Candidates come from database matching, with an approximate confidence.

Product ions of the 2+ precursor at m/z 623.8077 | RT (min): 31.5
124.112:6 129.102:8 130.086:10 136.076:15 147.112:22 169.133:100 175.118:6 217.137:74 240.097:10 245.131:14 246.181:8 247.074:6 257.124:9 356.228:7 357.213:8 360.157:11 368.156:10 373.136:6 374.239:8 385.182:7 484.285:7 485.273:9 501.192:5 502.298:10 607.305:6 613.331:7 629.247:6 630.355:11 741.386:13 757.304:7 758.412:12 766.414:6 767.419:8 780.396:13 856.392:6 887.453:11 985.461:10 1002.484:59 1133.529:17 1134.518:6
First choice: IMDEQQQQVK
Confidence: 0.99
Other possibilities: n/a
Formula: C51H87N15O19S
Calculated mass: 1245.6023 Da
Backbone bonds with an ion: 9 of 9
Ions assigned:
y(1) 147.112
y(2) 246.181
y(3) 374.239
y(4) 502.298
y(5) 630.355
y(6) 758.412
y(7) 887.453
y(8) 1002.484
y(9) 1133.529
b(2) 245.131
b(3) 360.157
y(1)-H2O 129.102
y(1)-NH3 130.086
y(3)-H2O 356.228
y(3)-NH3 357.213
y(4)-H2O 484.285
y(4)-NH3 485.273
y(5)-NH3 613.331
y(6)-NH3 741.386
y(8)-NH3 985.461
a(2) 217.137
MD internal 247.074
QQ internal 257.124
DEQ internal 373.136
QQQ internal 385.182
DEQQ internal 501.192

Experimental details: Protein cleavage by trypsin. Fragmentation by HCD; spectra measured on Q Exactive.